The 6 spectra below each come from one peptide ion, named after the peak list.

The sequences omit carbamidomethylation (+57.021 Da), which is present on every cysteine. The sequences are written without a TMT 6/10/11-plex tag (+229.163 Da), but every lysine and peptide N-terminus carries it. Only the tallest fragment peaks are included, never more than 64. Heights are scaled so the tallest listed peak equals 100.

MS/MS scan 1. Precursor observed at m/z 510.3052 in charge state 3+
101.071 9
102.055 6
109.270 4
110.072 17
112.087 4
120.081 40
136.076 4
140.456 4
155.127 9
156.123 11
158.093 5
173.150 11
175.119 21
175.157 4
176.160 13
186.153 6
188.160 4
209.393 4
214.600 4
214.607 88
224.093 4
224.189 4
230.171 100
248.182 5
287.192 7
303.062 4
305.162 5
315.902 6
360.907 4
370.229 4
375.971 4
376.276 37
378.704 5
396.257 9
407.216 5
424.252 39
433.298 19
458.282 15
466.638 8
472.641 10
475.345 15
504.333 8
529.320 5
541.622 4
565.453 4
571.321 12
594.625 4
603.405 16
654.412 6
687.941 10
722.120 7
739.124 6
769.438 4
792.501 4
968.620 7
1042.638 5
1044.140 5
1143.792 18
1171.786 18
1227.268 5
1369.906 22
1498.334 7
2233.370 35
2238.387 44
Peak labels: 376.276 = y1; 475.345 = y2; 603.405 = y3; 287.192 = b1; 424.252 = b2; 571.321 = b3; 378.704 = b5^2; 407.216 = b6^2; 396.257 = a2; 101.071 = imm Q; 110.072 = imm H; 120.081 = imm F; 230.171 = intact tag
ID: GHFQGGIQVK
Conf.: 99%
Next best: nothing close
Monoisotopic mass: 1527.8927 Da

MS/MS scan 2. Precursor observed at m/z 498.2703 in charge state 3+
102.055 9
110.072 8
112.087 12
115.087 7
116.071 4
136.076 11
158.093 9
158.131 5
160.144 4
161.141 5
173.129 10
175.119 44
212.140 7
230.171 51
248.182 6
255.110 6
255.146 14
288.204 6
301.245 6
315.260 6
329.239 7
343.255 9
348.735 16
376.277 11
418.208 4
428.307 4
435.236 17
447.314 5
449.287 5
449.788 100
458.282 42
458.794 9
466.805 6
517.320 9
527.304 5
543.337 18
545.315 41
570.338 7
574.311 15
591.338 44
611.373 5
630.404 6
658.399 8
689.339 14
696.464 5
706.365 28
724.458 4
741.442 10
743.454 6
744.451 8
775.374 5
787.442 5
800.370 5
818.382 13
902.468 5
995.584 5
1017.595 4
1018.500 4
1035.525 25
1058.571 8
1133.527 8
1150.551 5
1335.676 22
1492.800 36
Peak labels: 175.119 = y1; 435.236 = y3; 591.338 = y4; 706.365 = y5; 418.208 = y6^2; 1035.525 = y8; 1150.551 = y9; 343.255 = b1; 458.282 = b2; 545.315 = b3; 658.399 = b4; 787.442 = b5; 902.468 = b6; 1058.571 = b7; 158.093 = y1-17; 255.146 = y2-17; 574.311 = y4-17; 689.339 = y5-17; 818.382 = y6-17; 1018.500 = y8-17; 1133.527 = y9-17; 527.304 = b3-18; 315.260 = a1; 517.320 = a3; 630.404 = a4; 1492.800 = p; 102.055 = imm E; 112.087 = imm R-17; 136.076 = imm Y; 230.171 = intact tag
ID: IDSIEDRYPR
Conf.: 99%
Next best: nothing close
Monoisotopic mass: 1491.7884 Da

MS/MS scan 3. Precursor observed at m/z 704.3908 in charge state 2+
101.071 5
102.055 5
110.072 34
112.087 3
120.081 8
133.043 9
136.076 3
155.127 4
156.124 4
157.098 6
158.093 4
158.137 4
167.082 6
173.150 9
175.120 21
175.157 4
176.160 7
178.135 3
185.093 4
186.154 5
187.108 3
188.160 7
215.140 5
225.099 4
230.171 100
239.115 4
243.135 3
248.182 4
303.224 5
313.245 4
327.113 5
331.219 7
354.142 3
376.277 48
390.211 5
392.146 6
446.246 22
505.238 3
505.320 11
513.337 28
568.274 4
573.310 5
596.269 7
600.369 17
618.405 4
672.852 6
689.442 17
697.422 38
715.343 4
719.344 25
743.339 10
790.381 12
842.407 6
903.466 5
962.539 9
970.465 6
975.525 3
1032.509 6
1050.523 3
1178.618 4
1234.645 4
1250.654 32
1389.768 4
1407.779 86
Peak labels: 376.277 = y1; 505.320 = y2; 618.405 = y3; 689.442 = y4; 962.539 = y7; 331.219 = b1; 446.246 = b2; 719.344 = b5; 790.381 = b6; 903.466 = b7; 1032.509 = b8; 303.224 = a1; 1407.779 = p; 102.055 = imm E; 230.171 = intact tag
ID: TDGTDAIEK
Conf.: 99%
Next best: nothing close
Monoisotopic mass: 1406.7659 Da

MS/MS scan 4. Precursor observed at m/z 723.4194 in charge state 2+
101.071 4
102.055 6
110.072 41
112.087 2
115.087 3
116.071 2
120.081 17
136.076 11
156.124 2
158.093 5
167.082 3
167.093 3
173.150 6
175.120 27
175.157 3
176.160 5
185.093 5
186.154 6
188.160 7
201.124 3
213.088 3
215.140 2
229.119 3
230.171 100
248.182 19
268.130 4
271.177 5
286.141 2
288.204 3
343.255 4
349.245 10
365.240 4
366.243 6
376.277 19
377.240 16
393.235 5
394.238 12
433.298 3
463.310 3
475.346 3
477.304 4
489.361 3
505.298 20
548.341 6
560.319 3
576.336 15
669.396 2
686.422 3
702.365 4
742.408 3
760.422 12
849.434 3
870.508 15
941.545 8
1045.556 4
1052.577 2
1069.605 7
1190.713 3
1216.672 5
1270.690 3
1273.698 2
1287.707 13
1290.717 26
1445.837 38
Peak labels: 175.120 = y1; 288.204 = y2; 686.422 = y6; 870.508 = y8; 941.545 = y9; 1069.605 = y10; 377.240 = b1; 505.298 = b2; 576.336 = b3; 760.422 = b5; 1045.556 = b8; 158.093 = y1-17; 271.177 = y2-17; 669.396 = y6-17; 1052.577 = y10-17; 742.408 = b5-18; 349.245 = a1; 477.304 = a2; 548.341 = a3; 1445.837 = p; 268.130 = int PST-18; 286.141 = int PST; 101.071 = imm Q; 112.087 = imm R-17; 120.081 = imm F; 230.171 = intact tag
ID: FQAPSPSTLLR
Conf.: 99%
Next best: nothing close
Monoisotopic mass: 1444.8241 Da

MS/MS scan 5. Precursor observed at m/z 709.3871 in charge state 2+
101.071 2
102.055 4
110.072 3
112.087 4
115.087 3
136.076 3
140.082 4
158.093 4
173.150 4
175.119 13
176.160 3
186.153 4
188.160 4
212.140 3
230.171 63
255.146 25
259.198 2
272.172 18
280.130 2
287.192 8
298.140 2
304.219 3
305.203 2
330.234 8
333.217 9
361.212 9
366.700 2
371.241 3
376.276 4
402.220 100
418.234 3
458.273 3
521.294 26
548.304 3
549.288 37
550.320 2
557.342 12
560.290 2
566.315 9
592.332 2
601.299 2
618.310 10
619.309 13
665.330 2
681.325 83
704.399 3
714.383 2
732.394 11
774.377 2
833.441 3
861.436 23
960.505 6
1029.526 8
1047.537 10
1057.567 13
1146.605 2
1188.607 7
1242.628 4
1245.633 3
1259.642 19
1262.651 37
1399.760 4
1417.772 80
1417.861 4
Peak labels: 175.119 = y1; 272.172 = y2; 371.241 = y3; 458.273 = y4; 557.342 = y5; 1057.567 = y11; 361.212 = b1; 418.234 = b2; 619.309 = b5; 732.394 = b6; 861.436 = b7; 960.505 = b8; 1047.537 = b9; 1146.605 = b10; 158.093 = y1-17; 255.146 = y2-17; 601.299 = b5-18; 714.383 = b6-18; 1029.526 = b9-18; 333.217 = a1; 704.399 = a6; 833.441 = a7; 1417.772 = p; 102.055 = imm E; 112.087 = imm R-17; 230.171 = intact tag
ID: MGGGSIEVSVPR
Conf.: 99%
Next best: nothing close
Monoisotopic mass: 1416.7598 Da

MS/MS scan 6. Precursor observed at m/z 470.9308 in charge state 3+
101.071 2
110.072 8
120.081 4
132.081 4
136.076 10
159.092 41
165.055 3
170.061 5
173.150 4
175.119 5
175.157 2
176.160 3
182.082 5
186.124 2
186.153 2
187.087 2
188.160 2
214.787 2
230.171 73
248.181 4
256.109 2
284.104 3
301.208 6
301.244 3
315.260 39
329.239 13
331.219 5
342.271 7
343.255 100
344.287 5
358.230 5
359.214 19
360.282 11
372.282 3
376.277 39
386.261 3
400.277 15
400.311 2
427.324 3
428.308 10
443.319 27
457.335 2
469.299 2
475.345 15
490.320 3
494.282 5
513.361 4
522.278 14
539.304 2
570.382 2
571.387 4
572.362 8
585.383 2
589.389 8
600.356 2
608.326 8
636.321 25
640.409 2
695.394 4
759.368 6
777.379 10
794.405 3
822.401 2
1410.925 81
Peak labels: 376.277 = y1; 475.345 = y2; 589.389 = y3; 359.214 = b1; 522.278 = b2; 636.321 = b3; 822.401 = b4; 457.335 = y2-18; 572.362 = y3-17; 331.219 = a1; 494.282 = a2; 608.326 = a3; 794.405 = a4; 136.076 = imm Y; 159.092 = imm W; 230.171 = intact tag
ID: EYNWNVK
Conf.: 99%
Next best: nothing close
Monoisotopic mass: 1409.7709 Da

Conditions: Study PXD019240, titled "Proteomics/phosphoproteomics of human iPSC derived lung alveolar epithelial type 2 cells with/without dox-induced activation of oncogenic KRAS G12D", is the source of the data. Organism: Homo sapiens. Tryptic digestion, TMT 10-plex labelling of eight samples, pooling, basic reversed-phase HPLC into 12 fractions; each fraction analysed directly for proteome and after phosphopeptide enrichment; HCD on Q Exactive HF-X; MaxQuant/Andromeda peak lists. The digesting enzyme was trypsin. Measured on Q Exactive HF-X. The software merged each recognised isotope cluster into one peak at charge 1.